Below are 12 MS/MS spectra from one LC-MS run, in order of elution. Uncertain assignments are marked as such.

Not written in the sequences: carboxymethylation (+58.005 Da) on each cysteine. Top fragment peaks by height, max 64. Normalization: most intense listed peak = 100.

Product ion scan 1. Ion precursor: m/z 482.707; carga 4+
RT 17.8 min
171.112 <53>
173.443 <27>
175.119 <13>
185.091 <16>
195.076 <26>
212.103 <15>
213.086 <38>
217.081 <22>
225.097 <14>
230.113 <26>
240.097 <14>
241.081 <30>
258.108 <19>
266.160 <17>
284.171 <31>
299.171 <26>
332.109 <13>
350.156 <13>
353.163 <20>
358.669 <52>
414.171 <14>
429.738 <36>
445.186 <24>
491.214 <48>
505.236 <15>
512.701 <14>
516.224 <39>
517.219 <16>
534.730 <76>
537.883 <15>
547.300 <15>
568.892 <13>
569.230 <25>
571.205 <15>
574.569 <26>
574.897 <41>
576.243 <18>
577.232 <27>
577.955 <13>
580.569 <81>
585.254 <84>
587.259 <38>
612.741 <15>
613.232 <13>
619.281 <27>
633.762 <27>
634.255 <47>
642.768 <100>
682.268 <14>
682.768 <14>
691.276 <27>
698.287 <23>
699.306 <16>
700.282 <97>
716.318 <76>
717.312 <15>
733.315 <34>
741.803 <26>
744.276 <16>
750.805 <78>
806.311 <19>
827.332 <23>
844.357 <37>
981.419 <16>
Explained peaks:
y(2) +HK: 284.171
y(3) +C: 445.186
y(4) +A: 516.224
y(5) +A: 587.259
y(7) +QE: 844.357
y(8) +H: 981.419
y(8)²⁺: 491.214
y(9)²⁺ +S: 534.730
y(10)²⁺ +T: 585.254
y(11)²⁺ +D: 642.768
y(12)²⁺ +D: 700.282
y(13)²⁺ +T: 750.805
b(2) +AV: 171.112
b(3) +Q: 299.171
y(2)-H2O: 266.160
y(6)-H2O: 698.287
y(7)-NH3: 827.332
y(7)-NH3²⁺: 414.171
y(10)-H2O²⁺: 576.243
y(11)-H2O²⁺: 633.762
y(11)-NH3²⁺: 634.255
y(12)-H2O²⁺: 691.276
y(13)-H2O²⁺: 741.803
b(14)-H2O²⁺: 733.315
internal-TD: 217.081
internal-SH: 225.097
internal-QE-CO: 230.113
internal-QE-H2O: 240.097
internal-QE: 258.108
internal-TDD: 332.109
Call: AVQETDDTSHQEAACHK
Confidence: near certain, 99%
Not ruled out: none found
Calculated mass: 1926.8014 Da | Intensity explained: 57% | Bond coverage: 13 of 16 | Neutral mass: 1926.799 Da | Specificity: one end was not made by the enzyme

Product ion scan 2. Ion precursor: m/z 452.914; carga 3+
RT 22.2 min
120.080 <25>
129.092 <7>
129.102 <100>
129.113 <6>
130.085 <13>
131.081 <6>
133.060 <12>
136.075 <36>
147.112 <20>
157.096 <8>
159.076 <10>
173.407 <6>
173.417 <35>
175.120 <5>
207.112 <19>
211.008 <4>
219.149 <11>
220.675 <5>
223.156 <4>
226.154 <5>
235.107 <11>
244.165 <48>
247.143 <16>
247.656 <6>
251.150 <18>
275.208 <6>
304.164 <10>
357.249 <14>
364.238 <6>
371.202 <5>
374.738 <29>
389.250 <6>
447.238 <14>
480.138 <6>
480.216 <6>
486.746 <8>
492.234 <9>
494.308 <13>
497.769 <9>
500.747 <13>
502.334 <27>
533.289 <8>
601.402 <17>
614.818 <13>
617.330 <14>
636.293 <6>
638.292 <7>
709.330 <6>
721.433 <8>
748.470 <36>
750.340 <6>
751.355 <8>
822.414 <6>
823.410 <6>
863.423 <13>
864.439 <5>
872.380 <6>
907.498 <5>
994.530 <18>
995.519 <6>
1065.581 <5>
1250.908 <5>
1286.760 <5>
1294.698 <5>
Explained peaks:
y(1) +K: 147.112
y(2) +P: 244.165
y(3) +L: 357.249
y(4) +H: 494.308
y(4)²⁺: 247.656
y(6) +NL: 721.433
y(8) +S(+27.99)A: 907.498
y(9) +S: 994.530
y(9)²⁺: 497.769
y(10)²⁺ +A: 533.289
y(11)²⁺ +Y: 614.818
b(6): 636.293
b(7) +N: 750.340
b(8) +L: 863.423
b(9)²⁺ +H: 500.747
y(1)-H2O: 129.102
y(1)-NH3: 130.085
y(2)-H2O: 226.154
b(9)-NH3²⁺: 492.234
prec-NH3³⁺: 447.238
immonium Y: 136.075
Call: KYASS(+27.99)ANLHLPK
Confidence: likely, 80%
Not ruled out: KYAS(+27.99)SANLHLPK (long shot, 10%)
Neutral mass: 1355.720 Da

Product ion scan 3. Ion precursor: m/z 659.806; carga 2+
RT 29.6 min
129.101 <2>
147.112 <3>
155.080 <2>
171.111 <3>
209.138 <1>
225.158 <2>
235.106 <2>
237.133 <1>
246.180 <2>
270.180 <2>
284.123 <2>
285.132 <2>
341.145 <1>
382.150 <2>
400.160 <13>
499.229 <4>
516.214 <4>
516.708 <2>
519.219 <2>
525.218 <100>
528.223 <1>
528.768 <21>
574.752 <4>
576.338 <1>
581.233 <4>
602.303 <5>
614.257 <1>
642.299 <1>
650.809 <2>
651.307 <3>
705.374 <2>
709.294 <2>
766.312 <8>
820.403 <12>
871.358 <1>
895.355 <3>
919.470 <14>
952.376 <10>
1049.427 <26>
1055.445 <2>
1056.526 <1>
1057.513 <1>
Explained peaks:
y(1) +K: 147.112
y(2) +V: 246.180
y(5) +NSE(+37.95): 614.257
b(6): 705.374
y(1)-H2O: 129.101
b(9)-H2O²⁺: 528.223
prec-H2O²⁺: 650.809
prec-H2O²⁺ iso1: 651.307
Call: QAVRSYNSEVK with a calcium ion in place of two protons (+37.947 Da); the site is not settled
Confidence: long shot, 35%
Not ruled out: none found
Neutral mass: 1317.597 Da

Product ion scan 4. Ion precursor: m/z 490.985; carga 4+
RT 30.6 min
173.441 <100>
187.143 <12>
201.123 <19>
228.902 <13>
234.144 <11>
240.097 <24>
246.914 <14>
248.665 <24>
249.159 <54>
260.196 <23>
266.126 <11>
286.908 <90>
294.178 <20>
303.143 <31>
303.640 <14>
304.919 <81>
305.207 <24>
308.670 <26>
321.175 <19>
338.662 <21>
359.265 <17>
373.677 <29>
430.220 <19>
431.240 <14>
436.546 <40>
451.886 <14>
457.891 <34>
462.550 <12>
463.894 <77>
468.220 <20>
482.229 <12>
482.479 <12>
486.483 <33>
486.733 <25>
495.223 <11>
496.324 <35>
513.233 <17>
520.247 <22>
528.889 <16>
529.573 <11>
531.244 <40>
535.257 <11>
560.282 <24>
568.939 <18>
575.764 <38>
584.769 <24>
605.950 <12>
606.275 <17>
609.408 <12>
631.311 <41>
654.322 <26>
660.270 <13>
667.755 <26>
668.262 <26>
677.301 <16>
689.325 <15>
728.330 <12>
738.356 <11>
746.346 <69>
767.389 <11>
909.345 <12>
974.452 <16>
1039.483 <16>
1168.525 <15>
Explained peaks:
y(2) +LK: 260.196
y(3) +V: 359.265
y(4) +H: 496.324
y(4)²⁺: 248.665
y(5) +I: 609.408
y(5)²⁺: 305.207
y(9): 1039.483
y(9)²⁺: 520.247
y(10) +E: 1168.525
y(10)²⁺: 584.769
y(13)²⁺ +HAV: 738.356
y(14)³⁺ +Q: 535.257
y(15)³⁺ +T: 568.939
y(10)-H2O²⁺: 575.764
b(2)-NH3: 240.097
b(4)-H2O: 468.220
b(5)-H2O²⁺: 303.143
b(6)-NH3: 677.301
b(6)-H2O²⁺: 338.662
b(12)-H2O²⁺: 667.755
prec-H2O⁴⁺: 486.483
prec-NH3⁴⁺: 486.733
b(12)-H2O²⁺ iso1: 668.262
Call: QQTQHAVEGD(-18.01)CDIHVLK
Confidence: toss-up, 45%
Not ruled out: QQTQHAVEGDCD(-18.01)IHVLK (toss-up, 45%)
Neutral mass: 1959.911 Da

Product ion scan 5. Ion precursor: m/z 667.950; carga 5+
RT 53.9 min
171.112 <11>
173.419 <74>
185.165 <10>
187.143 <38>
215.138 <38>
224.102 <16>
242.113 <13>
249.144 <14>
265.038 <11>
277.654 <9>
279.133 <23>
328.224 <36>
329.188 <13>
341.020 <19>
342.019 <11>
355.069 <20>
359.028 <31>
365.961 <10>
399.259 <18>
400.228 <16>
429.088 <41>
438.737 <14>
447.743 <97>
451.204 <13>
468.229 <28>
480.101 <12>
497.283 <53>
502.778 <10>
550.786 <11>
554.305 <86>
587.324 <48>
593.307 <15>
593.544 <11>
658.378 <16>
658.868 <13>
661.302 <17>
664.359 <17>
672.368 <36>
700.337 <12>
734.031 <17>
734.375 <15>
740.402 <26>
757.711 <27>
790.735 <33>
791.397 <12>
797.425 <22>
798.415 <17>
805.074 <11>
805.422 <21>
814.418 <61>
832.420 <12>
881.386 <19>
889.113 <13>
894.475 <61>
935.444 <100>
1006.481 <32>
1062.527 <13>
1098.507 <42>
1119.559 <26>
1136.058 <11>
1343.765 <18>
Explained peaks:
y(3) +GPR: 329.188
y(4) +A: 400.228
y(5) +P: 497.283
y(5)²⁺: 249.144
y(6) +G: 554.305
y(6)²⁺: 277.654
y(8) +SV: 740.402
y(9) +G: 797.425
y(10) +P: 894.475
y(10)²⁺: 447.743
b(2) +GL: 171.112
b(12)²⁺: 587.324
b(14)²⁺ +GL: 672.368
b(25)³⁺: 790.735
b(26)³⁺ +A: 814.418
y(10)-H2O²⁺: 438.737
internal-PGS-H2O: 224.102
internal-PGS: 242.113
Call: GLPGLKGHN(+0.98)GLQGLPGIAGHHGDQGAPGSVGPAGPR as its M+1 isotope
Confidence: very likely, 85%
Not ruled out: none found
Calculated mass: 3333.7079 Da | Intensity explained: 40% | Bond coverage: 11 of 35 | Neutral mass: 3334.714 Da (M+1 peak)

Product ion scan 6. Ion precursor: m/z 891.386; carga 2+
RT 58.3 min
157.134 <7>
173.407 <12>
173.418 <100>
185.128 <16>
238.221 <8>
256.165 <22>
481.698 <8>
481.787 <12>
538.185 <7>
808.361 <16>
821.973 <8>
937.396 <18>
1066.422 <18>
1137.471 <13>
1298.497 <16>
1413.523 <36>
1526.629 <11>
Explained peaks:
y(7): 808.361
y(8) +E: 937.396
y(11) +CAE: 1298.497
y(12) +D: 1413.523
b(2) +LA: 185.128
b(3) +A: 256.165
a(2): 157.134
Call: LAALDCAEETNSAVCR
Confidence: very likely, 90%
Not ruled out: none found
Calculated mass: 1780.7608 Da | Intensity explained: 40% | Bond coverage: 6 of 15 | Neutral mass: 1780.757 Da | Specificity: one end was not made by the enzyme

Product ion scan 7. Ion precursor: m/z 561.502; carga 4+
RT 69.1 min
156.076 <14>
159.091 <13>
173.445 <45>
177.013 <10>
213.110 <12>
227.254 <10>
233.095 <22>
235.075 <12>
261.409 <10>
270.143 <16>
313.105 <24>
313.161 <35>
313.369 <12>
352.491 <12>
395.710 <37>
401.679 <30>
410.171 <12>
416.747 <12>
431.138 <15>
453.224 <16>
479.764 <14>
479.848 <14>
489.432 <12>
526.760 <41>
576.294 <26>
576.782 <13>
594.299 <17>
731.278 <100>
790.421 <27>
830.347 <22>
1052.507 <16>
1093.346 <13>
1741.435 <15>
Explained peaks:
y(1) +H: 156.076
y(5): 594.299
y(7) +PV: 790.421
y(7)²⁺: 395.710
y(8)²⁺ +D: 453.224
y(9) +F: 1052.507
y(9)²⁺: 526.760
y(10)²⁺ +V: 576.294
b(6): 731.278
b(7) +V: 830.347
Call: SCRPNDVTCVFDPVHTISH
Confidence: very likely, 90%
Not ruled out: none found
Calculated mass: 2241.9783 Da | Intensity explained: 45% | Bond coverage: 8 of 18 | Neutral mass: 2241.979 Da | Specificity: one end was not made by the enzyme

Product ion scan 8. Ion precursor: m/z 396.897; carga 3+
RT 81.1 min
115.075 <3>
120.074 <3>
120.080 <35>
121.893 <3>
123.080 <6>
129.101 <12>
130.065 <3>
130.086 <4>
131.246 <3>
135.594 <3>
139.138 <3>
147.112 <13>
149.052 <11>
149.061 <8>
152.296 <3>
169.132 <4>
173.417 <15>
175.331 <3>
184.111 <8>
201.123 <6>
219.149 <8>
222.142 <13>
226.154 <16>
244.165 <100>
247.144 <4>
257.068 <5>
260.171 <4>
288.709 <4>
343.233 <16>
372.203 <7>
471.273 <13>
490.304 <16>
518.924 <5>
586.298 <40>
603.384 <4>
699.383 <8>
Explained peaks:
y(1) +K: 147.112
y(2) +P: 244.165
y(3) +V: 343.233
y(4) +F: 490.304
y(5) +L: 603.384
b(3) +KGW: 372.203
b(4) +V: 471.273
b(5) +D: 586.298
b(6) +L: 699.383
y(1)-H2O: 129.101
y(1)-NH3: 130.086
y(2)-H2O: 226.154
internal-FV-CO: 219.149
internal-FV: 247.144
immonium F: 120.080
Call: KGWVDLFVPK
Confidence: near certain, 99%
Not ruled out: none found
Calculated mass: 1187.6703 Da | Intensity explained: 72% | Bond coverage: 7 of 9 | Neutral mass: 1187.669 Da | Specificity: one end was not made by the enzyme

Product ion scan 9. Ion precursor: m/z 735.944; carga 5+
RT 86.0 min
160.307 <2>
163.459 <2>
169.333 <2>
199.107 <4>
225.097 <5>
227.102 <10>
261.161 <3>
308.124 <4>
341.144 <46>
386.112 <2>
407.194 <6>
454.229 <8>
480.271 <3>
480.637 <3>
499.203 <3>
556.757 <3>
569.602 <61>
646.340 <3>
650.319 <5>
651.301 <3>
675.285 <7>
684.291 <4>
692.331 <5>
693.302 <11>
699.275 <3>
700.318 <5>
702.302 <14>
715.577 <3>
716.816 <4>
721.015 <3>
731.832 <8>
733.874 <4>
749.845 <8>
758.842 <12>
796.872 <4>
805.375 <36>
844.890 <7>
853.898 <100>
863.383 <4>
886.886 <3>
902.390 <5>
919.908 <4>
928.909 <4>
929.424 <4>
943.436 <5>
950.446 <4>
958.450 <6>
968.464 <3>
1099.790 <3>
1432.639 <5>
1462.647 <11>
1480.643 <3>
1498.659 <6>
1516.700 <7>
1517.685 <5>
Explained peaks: none made
Call: no reliable match
Neutral mass: 3674.684 Da

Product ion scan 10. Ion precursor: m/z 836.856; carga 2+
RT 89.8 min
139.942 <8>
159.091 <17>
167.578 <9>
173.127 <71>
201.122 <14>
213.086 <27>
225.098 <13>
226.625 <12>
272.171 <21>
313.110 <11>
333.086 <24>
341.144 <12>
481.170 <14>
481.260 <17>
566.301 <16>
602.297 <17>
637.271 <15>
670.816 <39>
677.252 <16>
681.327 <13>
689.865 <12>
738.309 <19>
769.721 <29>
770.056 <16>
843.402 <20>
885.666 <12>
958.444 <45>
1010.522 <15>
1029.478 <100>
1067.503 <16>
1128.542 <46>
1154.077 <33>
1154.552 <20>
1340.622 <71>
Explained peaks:
y(2) +PR: 272.171
y(4) +FF: 566.301
y(5) +N(+0.98): 681.327
y(7) +NY: 958.444
y(8) +A: 1029.478
y(9) +V: 1128.542
y(11) +PD: 1340.622
y(11)²⁺: 670.816
b(3) +CGN: 333.086
internal-PD: 213.086
Call: CGNPDVANYN(+0.98)FFPR
Confidence: likely, 70%
Not ruled out: CGNPDVAN(+0.98)YNFFPR (long shot, 30%)
Neutral mass: 1671.697 Da

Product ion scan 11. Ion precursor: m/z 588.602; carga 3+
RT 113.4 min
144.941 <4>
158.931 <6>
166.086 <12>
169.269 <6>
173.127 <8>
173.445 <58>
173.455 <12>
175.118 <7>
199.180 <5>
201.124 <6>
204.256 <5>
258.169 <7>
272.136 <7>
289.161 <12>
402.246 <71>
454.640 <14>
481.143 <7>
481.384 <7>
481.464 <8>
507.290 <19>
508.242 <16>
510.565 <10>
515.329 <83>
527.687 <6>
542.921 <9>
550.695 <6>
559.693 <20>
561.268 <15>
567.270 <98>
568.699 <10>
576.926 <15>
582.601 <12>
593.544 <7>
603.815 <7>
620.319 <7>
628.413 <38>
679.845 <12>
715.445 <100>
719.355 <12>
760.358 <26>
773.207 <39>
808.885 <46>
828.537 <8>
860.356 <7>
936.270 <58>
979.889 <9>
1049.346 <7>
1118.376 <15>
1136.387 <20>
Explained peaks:
y(1) +R: 175.118
y(2) +N: 289.161
y(3) +L: 402.246
y(4) +I: 515.329
y(4)²⁺: 258.169
y(5) +L: 628.413
y(6) +S: 715.445
y(11)²⁺: 679.845
y(12)²⁺ +C: 760.358
y(13)²⁺ +P: 808.885
b(6): 773.207
b(7) +Y: 936.270
b(8) +L: 1049.346
b(9) +S: 1136.387
y(2)-NH3: 272.136
y(10)-H2O²⁺: 620.319
b(9)-H2O: 1118.376
prec-CH4SO³⁺: 567.270
prec-H2O³⁺: 582.601
internal-LS-CO: 173.127
internal-LS: 201.124
Call: M(+15.99)PCTEDYLSLILNR, carrying a sodium ion in place of a proton (+21.982 Da) at an undetermined site
Confidence: very likely, 85%
Not ruled out: MP(+15.99)CTEDYLSLILNR and a sodium ion in place of a proton (+21.982 Da), position not fixed by the fragments (long shot, 5%)
Neutral mass: 1762.784 Da

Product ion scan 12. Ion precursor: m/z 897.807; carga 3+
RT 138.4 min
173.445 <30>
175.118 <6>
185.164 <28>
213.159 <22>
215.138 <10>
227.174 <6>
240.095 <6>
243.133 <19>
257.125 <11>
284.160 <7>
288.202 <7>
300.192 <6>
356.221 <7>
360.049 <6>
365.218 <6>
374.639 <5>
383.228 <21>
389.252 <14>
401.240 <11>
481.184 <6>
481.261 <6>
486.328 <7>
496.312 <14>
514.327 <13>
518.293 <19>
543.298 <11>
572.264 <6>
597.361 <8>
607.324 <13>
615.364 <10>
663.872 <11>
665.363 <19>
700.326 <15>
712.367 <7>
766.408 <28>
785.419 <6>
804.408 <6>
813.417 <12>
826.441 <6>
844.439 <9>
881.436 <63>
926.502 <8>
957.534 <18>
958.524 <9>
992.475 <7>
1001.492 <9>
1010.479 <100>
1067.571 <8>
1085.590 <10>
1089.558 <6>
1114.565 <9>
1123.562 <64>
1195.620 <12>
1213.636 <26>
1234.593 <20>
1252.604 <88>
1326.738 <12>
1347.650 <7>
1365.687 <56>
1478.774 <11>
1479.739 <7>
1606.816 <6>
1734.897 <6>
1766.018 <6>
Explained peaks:
y(1) +R: 175.118
y(2) +L: 288.202
y(3) +T: 389.252
y(4) +E: 518.293
y(5) +F: 665.363
y(6) +T: 766.408
y(7) +D: 881.436
y(8) +E: 1010.479
y(9) +I: 1123.562
y(10) +E: 1252.604
y(11) +I: 1365.687
y(12) +I: 1478.774
y(13) +Q: 1606.816
y(14) +Q: 1734.897
y(18)²⁺: 1089.558
b(2) +VI: 213.159
b(3) +S: 300.192
b(4) +T: 401.240
b(5) +I: 514.327
b(6) +T: 615.364
b(8) +NN(+0.98): 844.439
b(9) +I: 957.534
b(10) +Q: 1085.590
b(11) +Q: 1213.636
b(12) +I: 1326.738
y(8)-H2O: 992.475
y(10)-H2O: 1234.593
b(4)-H2O: 383.228
b(5)-H2O: 496.312
b(6)-H2O: 597.361
b(8)-H2O: 826.441
b(10)-H2O: 1067.571
b(11)-H2O: 1195.620
a(2): 185.164
a(5): 486.328
internal-TI: 215.138
internal-II: 227.174
internal-IE: 243.133
internal-QQ: 257.125
internal-IIE: 356.221
Call: VISTITNN(+0.98)IQQIIEIEDTFETLR
Confidence: toss-up, 55%
Not ruled out: VISTITN(+0.98)NIQQIIEIEDTFETLR (toss-up, 45%)
Neutral mass: 2690.399 Da

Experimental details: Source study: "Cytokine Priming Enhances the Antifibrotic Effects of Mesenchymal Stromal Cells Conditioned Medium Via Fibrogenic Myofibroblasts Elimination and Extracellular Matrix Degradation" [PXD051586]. organism=Homo sapiens. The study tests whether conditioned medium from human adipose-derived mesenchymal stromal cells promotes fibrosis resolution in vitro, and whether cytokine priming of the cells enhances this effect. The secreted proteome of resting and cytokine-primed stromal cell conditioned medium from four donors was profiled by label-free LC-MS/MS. Experimental condition: strain: adipose-derived mesenchymal stromal cells; material: conditioned medium; treatment: none (resting); extract: proteins retained on 3 kDa filter. Digest: trypsin. MS instrument: Orbitrap Fusion.